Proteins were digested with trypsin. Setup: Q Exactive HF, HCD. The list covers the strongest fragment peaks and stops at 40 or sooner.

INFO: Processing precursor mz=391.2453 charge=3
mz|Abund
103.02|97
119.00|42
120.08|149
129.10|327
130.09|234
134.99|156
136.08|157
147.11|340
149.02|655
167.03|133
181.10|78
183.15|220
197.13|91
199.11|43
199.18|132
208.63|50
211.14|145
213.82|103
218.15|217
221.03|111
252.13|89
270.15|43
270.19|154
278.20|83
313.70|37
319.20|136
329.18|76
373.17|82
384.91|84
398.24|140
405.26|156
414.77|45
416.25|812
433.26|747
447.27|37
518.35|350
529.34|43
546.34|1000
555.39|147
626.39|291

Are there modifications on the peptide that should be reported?
The answer is no.

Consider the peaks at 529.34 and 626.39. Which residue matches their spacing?
Measured gap 97.05 versus residue mass 97.05: a match to proline (P).

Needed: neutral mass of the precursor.
Evaluating 3 × (m/z − 1.00728) gives 1170.714 Da.

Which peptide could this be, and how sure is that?
RIYIPLPTAK
Confidence in the match: 99%
Also possible: nothing close

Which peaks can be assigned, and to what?
129.10,y1-18
130.09,y1-17
136.08,Y immonium
147.11,y1
181.10,internal PT-18
183.15,internal IP-28
199.11,internal PT
208.63,y4^2+
211.14,internal IP
218.15,y2
252.13,internal PTA-18
270.15,internal PTA
270.19,b2
313.70,y6^2+
319.20,y3
398.24,y4-18
405.26,a3
416.25,y4
433.26,b3
518.35,a4
529.34,y5
546.34,b4
626.39,y6

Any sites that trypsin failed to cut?
Total missed: 1 (after R1).

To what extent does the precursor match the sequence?
theoretical_mz=391.2448; error=+1.4 ppm.

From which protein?
Katanin p60 ATPase-containing subunit A-like 1 (Katnal1, Q8K0T4), residues 373 to 382.

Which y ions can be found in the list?
y1, y2, y3, y4, y5 and y6.